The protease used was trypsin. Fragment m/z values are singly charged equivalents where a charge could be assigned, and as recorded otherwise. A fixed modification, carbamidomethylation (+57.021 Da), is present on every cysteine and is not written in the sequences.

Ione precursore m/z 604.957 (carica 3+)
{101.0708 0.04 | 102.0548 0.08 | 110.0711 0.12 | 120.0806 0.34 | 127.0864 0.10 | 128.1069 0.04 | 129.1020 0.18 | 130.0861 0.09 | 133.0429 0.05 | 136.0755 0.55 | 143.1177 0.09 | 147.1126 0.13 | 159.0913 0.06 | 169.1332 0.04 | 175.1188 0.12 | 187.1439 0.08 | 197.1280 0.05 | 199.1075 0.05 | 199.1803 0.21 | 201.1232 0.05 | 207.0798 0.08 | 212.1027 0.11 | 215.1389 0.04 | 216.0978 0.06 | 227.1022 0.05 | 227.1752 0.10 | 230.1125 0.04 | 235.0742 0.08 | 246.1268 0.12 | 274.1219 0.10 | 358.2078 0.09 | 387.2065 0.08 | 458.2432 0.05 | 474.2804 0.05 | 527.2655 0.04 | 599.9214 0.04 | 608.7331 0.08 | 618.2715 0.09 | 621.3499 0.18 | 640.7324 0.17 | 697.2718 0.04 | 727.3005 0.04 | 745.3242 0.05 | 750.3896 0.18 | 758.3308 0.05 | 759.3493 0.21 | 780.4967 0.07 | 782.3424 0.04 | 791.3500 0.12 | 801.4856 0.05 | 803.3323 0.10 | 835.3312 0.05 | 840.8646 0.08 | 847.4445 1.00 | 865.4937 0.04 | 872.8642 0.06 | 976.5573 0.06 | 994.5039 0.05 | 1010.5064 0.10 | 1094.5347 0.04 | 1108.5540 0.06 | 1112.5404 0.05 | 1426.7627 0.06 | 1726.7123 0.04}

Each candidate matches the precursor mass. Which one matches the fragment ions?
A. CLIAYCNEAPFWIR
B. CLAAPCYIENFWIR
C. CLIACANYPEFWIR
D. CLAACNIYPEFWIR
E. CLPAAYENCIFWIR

C, CLIACANYPEFWIR. The b and y ions that match come to 6 for A, 4 for B, 10 for C, 7 for D and 4 for E.

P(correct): 99%
Peak labels:
Imm-E 102.05
Imm-F 120.08
a1 133.04
Imm-Y 136.08
Imm-W 159.09
y1 175.12
int PE-CO 199.11
int LI-CO 199.18
int PE 227.10
int LI 227.18
a2 246.13
b2 274.12
b3 387.21
b4 458.24
y3 474.28
b5 618.27
y4 621.35
y5 750.39
y6 847.44
y7 1010.51